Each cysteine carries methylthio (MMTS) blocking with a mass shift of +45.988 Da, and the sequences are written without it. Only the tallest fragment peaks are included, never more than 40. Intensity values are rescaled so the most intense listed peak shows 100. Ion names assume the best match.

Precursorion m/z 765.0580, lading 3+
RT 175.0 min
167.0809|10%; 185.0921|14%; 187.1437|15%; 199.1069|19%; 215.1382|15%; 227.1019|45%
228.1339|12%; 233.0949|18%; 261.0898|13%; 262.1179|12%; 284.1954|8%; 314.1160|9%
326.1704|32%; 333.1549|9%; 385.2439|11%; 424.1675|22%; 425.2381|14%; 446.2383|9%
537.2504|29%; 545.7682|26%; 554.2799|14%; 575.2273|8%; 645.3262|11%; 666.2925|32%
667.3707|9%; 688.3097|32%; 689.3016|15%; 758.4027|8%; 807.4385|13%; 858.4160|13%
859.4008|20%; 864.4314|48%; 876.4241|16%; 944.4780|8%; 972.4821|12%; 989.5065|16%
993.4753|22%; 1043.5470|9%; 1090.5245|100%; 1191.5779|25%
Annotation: 187.1437 (internal-LT-CO), 199.1069 (internal-TP), 215.1382 (internal-LT), 227.1019 (internal-PE), 228.1339 (internal-NL), 233.0949 (a(2)+), 261.0898 (b(2)+), 262.1179 (internal-FN), 284.1954 (internal-LLG), 314.1160 (b(3)-H2O+), 326.1704 (internal-PEV), 333.1549 (internal-AFN), 385.2439 (internal-GLLT), 424.1675 (y(3)+), 425.2381 (internal-PEVV), 446.2383 (internal-AFNL), 537.2504 (y(4)+), 545.7682 (y(9)++), 554.2799 (internal-PEVVE), 575.2273 (b(5)-H2O+), 666.2925 (y(5)+), 688.3097 (b(6)-H2O+), 689.3016 (b(6)-NH3+), 858.4160 (b(8)-H2O+), 859.4008 (b(8)-NH3+), 864.4314 (y(7)+), 876.4241 (b(8)+), 972.4821 (b(9)-NH3+), 989.5065 (b(9)+), 993.4753 (y(8)+), 1090.5245 (y(9)+), 1191.5779 (y(10)+)
Possible identities: {"EMAFNLLGLLTPEVVELCQK": "99%"}
Modifications: only the fixed ones; Monoisotopic mass: 2292.1568 Da; Precursor mass error: -2.0 ppm; Matched intensity: 89%; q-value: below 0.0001; Protein match: Fatty acid synthase subunit alpha (FAS2, P19097); Protein positions: 900-919; Organism: Saccharomyces cerevisiae; Stretches of unproven order: E1-M2, A3-G8, C18-K20

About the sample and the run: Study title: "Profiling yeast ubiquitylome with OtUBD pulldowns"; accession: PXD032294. Species of origin: Saccharomyces cerevisiae. Sample details: material: whole cell lysate, affinity pulldown eluate; medium: YPD; time: mid-exponential phase. The protein sample was treated with trypsin for digestion. Acquisition was done on Q Exactive.